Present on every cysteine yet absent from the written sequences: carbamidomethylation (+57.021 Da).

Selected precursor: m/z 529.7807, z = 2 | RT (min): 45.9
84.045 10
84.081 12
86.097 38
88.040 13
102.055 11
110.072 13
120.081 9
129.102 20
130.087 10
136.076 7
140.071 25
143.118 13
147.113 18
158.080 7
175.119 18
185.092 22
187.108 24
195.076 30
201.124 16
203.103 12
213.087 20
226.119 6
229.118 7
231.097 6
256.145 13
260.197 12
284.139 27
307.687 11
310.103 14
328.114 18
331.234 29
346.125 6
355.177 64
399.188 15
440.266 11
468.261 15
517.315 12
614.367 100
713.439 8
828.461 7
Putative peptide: ETDVPWALK
Estimated probability: 99%
Also possible: none
Molecular formula: C49H75N11O15
Calculated monoisotopic mass: 1057.5444 Da
Precursor error: +2.3 ppm
Share of listed intensity explained: 67%
Taxon: Streptomyces peucetius
Observed mass: 1057.547 Da
Fragment assignments: 84.045 Imm-E-H2O | 84.081 Imm-K-NH3 | 86.097 Imm-L/I | 88.040 Imm-D | 102.055 a1 | 129.102 y1-H2O | 130.087 y1-NH3 | 147.113 y1 | 203.103 a2 | 213.087 b2-H2O | 231.097 b2 | 256.145 internal-PW-CO | 260.197 y2 | 284.139 internal-PW | 307.687 y5^2+ | 328.114 b3-H2O | 331.234 y3 | 346.125 b3 | 355.177 internal-PWA | 468.261 internal-PWAL | 517.315 y4 | 614.367 y5 | 713.439 y6 | 828.461 y7

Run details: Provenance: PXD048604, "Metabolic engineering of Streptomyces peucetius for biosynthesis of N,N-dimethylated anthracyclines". Sample species: Streptomyces peucetius subsp. caesius. Enzyme: trypsin. How were the spectra acquired? On Q Exactive HF, using HCD.